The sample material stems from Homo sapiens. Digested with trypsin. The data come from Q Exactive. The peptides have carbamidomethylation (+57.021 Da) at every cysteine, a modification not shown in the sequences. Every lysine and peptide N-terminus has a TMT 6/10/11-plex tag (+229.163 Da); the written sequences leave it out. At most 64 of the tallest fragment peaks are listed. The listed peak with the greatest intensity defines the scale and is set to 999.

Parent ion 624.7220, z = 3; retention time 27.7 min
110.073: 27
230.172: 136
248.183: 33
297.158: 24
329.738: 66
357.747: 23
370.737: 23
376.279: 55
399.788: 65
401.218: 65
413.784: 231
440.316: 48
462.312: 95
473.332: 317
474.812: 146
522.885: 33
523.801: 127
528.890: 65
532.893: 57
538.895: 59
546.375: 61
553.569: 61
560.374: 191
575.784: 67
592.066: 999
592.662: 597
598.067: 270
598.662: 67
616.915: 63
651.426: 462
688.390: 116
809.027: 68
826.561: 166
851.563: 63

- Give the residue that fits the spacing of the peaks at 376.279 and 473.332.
  The gap is 97.053, which matches proline (P), residue mass 97.053.

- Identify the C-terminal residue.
  K = lysine.

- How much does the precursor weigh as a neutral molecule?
  The m/z less the proton mass (1.00728), all multiplied by 3, is 1871.144 Da.

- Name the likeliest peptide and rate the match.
  KAPAPPVLS[Phospho]PK (confidence 99%)

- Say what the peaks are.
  {"230.17": "intact tag", "329.74": "b2²⁺", "376.28": "y1", "413.78": "b4²⁺", "462.31": "b5²⁺", "473.33": "y2", "474.81": "y7-H3PO4²⁺", "523.80": "y7²⁺", "560.37": "b7²⁺", "592.07": "parent-H3PO4³⁺", "616.92": "b8²⁺", "651.43": "b9-H3PO4²⁺", "826.56": "b4", "851.56": "y6-H3PO4"}